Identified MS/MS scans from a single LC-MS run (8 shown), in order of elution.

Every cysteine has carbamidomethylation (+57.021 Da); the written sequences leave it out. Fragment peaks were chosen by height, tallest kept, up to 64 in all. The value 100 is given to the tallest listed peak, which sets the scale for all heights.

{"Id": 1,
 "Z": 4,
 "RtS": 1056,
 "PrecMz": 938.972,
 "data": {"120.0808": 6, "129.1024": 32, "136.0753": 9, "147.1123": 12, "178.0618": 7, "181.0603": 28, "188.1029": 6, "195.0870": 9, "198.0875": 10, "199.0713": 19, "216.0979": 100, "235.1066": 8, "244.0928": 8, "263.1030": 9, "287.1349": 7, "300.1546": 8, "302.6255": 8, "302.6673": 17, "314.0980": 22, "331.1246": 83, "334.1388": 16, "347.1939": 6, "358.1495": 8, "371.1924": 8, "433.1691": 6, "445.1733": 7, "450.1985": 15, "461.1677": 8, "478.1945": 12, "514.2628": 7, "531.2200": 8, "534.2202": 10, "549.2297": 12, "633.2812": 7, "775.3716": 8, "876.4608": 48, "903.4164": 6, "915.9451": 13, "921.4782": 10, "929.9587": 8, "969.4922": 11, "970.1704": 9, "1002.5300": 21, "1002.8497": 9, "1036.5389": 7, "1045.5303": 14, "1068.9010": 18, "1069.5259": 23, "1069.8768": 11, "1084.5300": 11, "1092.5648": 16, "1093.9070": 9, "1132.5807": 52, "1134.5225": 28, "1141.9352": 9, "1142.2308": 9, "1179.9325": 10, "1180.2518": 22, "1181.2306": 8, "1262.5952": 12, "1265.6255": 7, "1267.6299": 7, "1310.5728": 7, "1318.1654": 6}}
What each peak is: y1 at 147.11, y3 at 347.19, y10 at 1134.52, y11 at 1262.60, y16++ at 915.95, y21++ at 1132.58, y24++ at 1267.63, y25++ at 1318.17, y31+++ at 1068.90, y32+++ at 1092.56, y34+++ at 1179.93, b2 at 216.10, b3 at 331.12, b4 at 478.19, b5 at 549.23, y1-H2O at 129.10, b2-H2O at 198.09, b2-NH3 at 199.07, b3-NH3 at 314.10, b4-NH3 at 461.17, b5-H2O at 531.22, a2 at 188.10, a4 at 450.20, DF-CO internal at 235.11, QD internal at 244.09, DF internal at 263.10, AEV internal at 300.15, DFA internal at 334.14, AAEV internal at 371.19, imm F at 120.08
Best hit: SQDFAAEVAAQTAAKPPPAAPLKDDKPEETTETAEK, high
Modified residues: none; Source protein: Elongation factor Ts, mitochondrial (LOC100836461, I1HXX8); Measured neutral mass: 3751.859 Da

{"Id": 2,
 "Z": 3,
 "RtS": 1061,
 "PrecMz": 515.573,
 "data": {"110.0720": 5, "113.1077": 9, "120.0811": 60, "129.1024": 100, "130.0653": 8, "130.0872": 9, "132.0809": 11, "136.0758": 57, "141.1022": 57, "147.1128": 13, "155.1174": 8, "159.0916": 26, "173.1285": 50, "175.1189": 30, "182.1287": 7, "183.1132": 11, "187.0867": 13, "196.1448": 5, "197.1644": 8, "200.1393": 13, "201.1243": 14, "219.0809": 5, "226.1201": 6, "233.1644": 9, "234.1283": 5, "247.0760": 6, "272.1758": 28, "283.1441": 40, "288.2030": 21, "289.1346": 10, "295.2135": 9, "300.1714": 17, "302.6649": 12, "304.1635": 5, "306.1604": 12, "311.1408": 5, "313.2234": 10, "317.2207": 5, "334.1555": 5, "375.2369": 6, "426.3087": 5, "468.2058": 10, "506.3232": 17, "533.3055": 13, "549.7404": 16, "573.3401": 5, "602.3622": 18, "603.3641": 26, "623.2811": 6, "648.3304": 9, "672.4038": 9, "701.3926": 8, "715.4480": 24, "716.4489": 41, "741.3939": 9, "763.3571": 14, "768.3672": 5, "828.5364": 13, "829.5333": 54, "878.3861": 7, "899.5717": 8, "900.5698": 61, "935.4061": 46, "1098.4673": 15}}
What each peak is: y1 at 175.12, y2 at 304.16, y4 at 533.31, y5 at 648.33, y6 at 763.36, y7 at 878.39, y8 at 935.41, y8++ at 468.21, y9 at 1098.47, y9++ at 549.74, y10++ at 623.28, b2 at 300.17, a2 at 272.18, imm F at 120.08, imm Y at 136.08, imm W at 159.09
Best hit: IWFYGDDDTKER, very high
Modified residues: none; Source protein: Peptidase M16C associated domain-containing protein (LOC100836872, I1IEX5); Measured neutral mass: 1543.697 Da
Likely co-fragmented peptide: KAILNLSLR, charge 2, m/z 514.34; its peaks: b2 at 200.14, y2 at 288.20, b3 at 313.22, y3 at 375.24, b4 at 426.31, y5 at 602.36, y6 at 715.45, y7 at 828.54, y8 at 899.57

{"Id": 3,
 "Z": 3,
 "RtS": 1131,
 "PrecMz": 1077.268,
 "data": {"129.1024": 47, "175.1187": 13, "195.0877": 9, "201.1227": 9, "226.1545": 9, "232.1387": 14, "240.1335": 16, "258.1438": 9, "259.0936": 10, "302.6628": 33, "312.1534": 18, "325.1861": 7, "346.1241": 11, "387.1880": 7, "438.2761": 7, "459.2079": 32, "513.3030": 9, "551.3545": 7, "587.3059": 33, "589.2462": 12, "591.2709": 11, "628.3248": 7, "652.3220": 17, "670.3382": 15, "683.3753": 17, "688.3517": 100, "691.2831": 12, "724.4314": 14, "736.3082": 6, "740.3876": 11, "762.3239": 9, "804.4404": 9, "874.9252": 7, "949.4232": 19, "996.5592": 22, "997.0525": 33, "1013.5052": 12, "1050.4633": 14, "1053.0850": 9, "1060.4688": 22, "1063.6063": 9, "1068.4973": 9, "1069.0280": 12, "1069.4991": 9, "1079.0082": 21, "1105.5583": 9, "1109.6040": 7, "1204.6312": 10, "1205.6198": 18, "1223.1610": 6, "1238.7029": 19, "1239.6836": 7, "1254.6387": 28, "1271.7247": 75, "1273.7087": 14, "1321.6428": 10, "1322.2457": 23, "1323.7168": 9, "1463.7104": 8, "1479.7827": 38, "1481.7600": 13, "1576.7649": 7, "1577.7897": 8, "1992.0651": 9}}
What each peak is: y1 at 175.12, y2 at 232.14, y13 at 1254.64, y15 at 1479.78, y15++ at 740.39, y16++ at 804.44, y20 at 1992.07, y20++ at 996.56, y21++ at 1053.09, y26++ at 1271.72, y27++ at 1322.25, b2 at 201.12, b4 at 459.21, b5 at 587.31, b6 at 688.35, b12 at 1238.70, b3-H2O at 312.15, b6-H2O at 670.34, KP internal at 226.15, EK-H2O internal at 240.13, EK internal at 258.14, EE internal at 259.09, PGGI internal at 325.19, SEE internal at 346.12, EEK internal at 387.19, PTSVK internal at 513.30, PGGILL internal at 551.35, y20++ iso1 at 997.05
Best hit: ISEEKTPGGILLPTSVKPKPQGGEVVAVGEGR, high
Modified residues: none; Source protein: 20 kDa chaperonin, chloroplastic (LOC100829435, I1IQF4); Measured neutral mass: 3228.782 Da

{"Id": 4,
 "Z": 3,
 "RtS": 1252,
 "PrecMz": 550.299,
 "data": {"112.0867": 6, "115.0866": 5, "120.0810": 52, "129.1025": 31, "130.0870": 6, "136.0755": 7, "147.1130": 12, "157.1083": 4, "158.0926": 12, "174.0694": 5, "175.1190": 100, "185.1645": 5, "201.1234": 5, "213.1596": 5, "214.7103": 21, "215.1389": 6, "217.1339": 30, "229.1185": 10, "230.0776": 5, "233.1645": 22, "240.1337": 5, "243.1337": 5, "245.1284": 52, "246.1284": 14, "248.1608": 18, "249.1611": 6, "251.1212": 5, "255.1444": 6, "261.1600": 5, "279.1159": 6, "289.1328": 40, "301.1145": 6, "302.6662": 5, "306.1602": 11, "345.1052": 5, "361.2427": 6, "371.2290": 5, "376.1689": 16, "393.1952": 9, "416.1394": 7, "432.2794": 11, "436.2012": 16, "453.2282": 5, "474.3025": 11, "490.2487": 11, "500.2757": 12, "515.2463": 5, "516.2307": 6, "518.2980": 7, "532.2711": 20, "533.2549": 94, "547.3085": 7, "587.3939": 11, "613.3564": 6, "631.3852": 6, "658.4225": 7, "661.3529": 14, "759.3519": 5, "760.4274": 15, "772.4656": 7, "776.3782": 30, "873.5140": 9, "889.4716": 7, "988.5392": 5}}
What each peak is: y1 at 147.11, y2 at 248.16, y3 at 361.24, y4 at 432.28, y5 at 547.31, y6 at 661.35, y7 at 776.38, y8 at 889.47, b2 at 261.16, b4 at 518.30, b5 at 631.39, b6 at 760.43, b7 at 873.51, b8 at 988.54, y1-H2O at 129.10, y1-NH3 at 130.09, y7-NH3 at 759.35, a2 at 233.16, NDA internal at 301.11, DND internal at 345.11, LKE internal at 371.23, DNDA internal at 416.14, KELE internal at 500.28, imm F at 120.08
Best hit: FLKELEIDNDALTK, very high
Modified residues: none; Source protein: Peptidase M16C associated domain-containing protein (LOC100836872, I1IEX5); Measured neutral mass: 1647.875 Da

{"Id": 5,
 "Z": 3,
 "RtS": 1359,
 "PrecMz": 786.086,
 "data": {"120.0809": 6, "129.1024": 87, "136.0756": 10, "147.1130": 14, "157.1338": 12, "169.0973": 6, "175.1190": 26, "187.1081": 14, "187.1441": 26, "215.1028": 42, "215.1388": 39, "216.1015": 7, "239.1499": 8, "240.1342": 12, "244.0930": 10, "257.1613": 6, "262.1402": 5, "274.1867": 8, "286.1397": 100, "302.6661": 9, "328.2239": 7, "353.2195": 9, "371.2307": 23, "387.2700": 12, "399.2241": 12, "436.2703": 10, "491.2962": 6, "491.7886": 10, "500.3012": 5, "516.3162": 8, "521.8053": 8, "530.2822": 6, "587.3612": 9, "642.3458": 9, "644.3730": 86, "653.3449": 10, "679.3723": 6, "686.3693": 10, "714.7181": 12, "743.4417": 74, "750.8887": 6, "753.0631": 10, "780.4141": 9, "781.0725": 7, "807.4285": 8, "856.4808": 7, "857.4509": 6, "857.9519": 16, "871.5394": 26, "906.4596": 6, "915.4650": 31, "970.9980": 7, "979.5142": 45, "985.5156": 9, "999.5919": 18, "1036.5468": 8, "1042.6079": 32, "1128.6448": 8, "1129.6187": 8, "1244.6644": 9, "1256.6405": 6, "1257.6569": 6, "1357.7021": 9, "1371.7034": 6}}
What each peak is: y1 at 175.12, y2 at 274.19, y3 at 387.27, y4 at 516.32, y5 at 587.36, y6 at 644.37, y7 at 743.44, y8 at 871.54, y8++ at 436.27, y9 at 999.59, y9++ at 500.30, y10 at 1128.64, y12 at 1371.70, y12++ at 686.37, y13++ at 750.89, y14++ at 807.43, y15++ at 857.95, y16++ at 915.47, y17++ at 979.51, y19+++ at 714.72, y20+++ at 753.06, b2 at 215.10, b3 at 286.14, b4 at 399.22, b6 at 642.35, b8 at 856.48, b9 at 985.52, y2-NH3 at 257.16, y9-H2O++ at 491.30, y9-NH3++ at 491.79, y16-H2O++ at 906.46, y17-NH3++ at 971.00, a2 at 187.11, a4 at 371.23, precursor-NH3+++ at 780.41, TL-CO internal at 187.14, TL internal at 215.14, EN internal at 244.09
Best hit: VDAIKDTLENEEQKVGAEIVR, very high
Modified residues: none; Source protein: RuBisCO large subunit-binding protein subunit beta, chloroplastic (LOC100837414, I1H1D0); Measured neutral mass: 2355.236 Da

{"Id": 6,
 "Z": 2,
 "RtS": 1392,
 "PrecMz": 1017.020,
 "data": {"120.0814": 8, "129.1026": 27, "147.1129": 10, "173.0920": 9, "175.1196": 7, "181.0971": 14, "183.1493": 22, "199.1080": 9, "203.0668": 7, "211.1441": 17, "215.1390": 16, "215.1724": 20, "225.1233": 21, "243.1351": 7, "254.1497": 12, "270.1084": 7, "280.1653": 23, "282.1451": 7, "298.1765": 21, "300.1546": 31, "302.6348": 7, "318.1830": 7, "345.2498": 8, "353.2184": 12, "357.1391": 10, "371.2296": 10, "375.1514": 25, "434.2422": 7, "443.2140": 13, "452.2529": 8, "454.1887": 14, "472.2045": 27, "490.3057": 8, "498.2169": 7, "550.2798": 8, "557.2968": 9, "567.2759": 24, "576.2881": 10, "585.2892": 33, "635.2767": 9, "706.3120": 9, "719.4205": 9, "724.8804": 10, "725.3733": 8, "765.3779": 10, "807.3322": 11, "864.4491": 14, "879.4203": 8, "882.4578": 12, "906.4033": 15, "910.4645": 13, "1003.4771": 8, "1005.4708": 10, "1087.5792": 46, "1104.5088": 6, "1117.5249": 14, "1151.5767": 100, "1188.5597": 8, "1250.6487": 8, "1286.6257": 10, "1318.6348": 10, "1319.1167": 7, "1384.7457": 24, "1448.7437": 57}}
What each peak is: y1 at 147.11, y3 at 345.25, y11 at 1151.58, y11++ at 576.29, y12 at 1250.65, y14 at 1448.74, y14++ at 724.88, b2 at 173.09, b4 at 375.15, b5 at 472.20, b6 at 585.29, b9 at 882.46, y1-H2O at 129.10, y11-CH4SO at 1087.58, y14-CH4SO at 1384.75, b3-H2O at 270.11, b4-H2O at 357.14, b5-H2O at 454.19, b6-H2O at 567.28, b8-H2O at 765.38, b9-H2O at 864.45, a6 at 557.30, PT-H2O internal at 181.10, PL-CO internal at 183.15, PT internal at 199.11, DS internal at 203.07, PL internal at 211.14, VPG internal at 254.15, SPL-H2O internal at 280.17, SPL internal at 298.18, PTVPG internal at 452.25
Best hit: ATDSPLPTVPGYDM[Oxidation]AGVVVK, high
Modified residues: oxidation on M14; Source protein: Enoyl reductase (ER) domain-containing protein (LOC100825430, I1I6Q9); Measured neutral mass: 2032.025 Da

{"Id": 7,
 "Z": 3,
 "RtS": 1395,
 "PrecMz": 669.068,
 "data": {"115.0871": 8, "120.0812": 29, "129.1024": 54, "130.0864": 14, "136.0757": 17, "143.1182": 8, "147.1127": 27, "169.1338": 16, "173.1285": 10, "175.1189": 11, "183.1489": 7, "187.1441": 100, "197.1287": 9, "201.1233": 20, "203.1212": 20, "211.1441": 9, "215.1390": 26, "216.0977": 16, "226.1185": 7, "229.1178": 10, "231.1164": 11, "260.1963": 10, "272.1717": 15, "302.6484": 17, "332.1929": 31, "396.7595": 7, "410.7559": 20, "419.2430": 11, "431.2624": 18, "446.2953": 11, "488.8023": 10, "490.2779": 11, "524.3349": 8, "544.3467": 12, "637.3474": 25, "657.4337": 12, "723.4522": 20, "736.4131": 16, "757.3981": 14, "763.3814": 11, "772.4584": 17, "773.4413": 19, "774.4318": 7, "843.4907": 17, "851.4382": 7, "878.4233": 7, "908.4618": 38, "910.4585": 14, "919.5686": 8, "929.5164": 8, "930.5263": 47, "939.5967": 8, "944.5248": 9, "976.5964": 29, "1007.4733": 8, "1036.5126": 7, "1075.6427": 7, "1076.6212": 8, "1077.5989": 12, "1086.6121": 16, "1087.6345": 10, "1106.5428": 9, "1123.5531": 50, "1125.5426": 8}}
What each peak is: y1 at 147.11, y3 at 332.19, y4 at 431.26, y5 at 544.35, y6 at 657.43, y7 at 772.46, y8 at 843.49, y9 at 930.53, y11 at 1086.61, b6 at 723.45, b7++ at 410.76, b8 at 919.57, b9 at 976.60, b9++ at 488.80, y1-H2O at 129.10, y1-NH3 at 130.09, b2-H2O at 226.12
Best hit: DKLRPLPVGVSADLLVGQK, very high
Modified residues: none; Source protein: PDZ domain-containing protein (LOC100824173, I1HG88); Measured neutral mass: 2004.182 Da

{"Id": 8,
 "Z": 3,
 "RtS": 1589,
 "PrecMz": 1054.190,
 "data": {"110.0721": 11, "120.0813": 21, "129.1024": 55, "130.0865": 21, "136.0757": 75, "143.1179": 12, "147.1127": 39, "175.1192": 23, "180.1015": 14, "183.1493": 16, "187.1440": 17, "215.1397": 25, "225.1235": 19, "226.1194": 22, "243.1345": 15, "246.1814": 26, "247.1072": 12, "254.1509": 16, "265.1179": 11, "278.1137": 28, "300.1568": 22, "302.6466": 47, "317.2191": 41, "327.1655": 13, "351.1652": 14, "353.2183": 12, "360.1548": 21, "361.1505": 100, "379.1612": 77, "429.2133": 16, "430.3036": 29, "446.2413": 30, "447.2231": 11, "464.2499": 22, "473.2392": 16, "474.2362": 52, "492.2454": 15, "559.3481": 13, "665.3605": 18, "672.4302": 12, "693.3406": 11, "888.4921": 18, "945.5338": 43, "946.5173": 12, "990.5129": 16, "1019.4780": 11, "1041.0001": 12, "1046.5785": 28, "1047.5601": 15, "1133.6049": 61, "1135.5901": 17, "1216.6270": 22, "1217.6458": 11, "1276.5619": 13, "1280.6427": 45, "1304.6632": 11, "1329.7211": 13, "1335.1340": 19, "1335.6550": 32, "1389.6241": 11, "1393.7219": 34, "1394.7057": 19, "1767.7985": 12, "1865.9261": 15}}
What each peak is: y1 at 147.11, y2 at 246.18, y3 at 317.22, y4 at 430.30, y5 at 559.35, y6 at 672.43, y8 at 888.49, y9 at 945.53, y10 at 1046.58, y11 at 1133.60, y12 at 1280.64, y13 at 1393.72, b3 at 278.11, b4 at 379.16, b5 at 492.25, b17 at 1767.80, y1-H2O at 129.10, y1-NH3 at 130.09, y13-CH4SO at 1329.72, b4-H2O at 361.15, b5-H2O at 474.24, a4 at 351.17, a5 at 464.25, TI-CO internal at 187.14, TI internal at 215.14, EL-H2O internal at 225.12, EL internal at 243.13, YT-H2O internal at 247.11, YT internal at 265.12, PDF internal at 360.15, PDFI internal at 473.24, imm F at 120.08, imm Y at 136.08
Best hit: GGYTISDNSTGNKPDFIIM[Oxidation]STGSELEIAVK, very high
Modified residues: oxidation on M19; Source protein: transketolase (LOC100837200, I1H1V5); Measured neutral mass: 3159.548 Da

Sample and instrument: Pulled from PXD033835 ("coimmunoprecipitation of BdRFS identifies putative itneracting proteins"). Biological source: Brachypodium distachyon. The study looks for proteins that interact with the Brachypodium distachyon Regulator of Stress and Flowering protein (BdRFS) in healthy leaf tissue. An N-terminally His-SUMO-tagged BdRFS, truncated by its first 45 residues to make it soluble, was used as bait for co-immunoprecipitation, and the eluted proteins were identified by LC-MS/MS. Enzymatic digestion was performed using trypsin. Instrument: Q Exactive HF, HCD.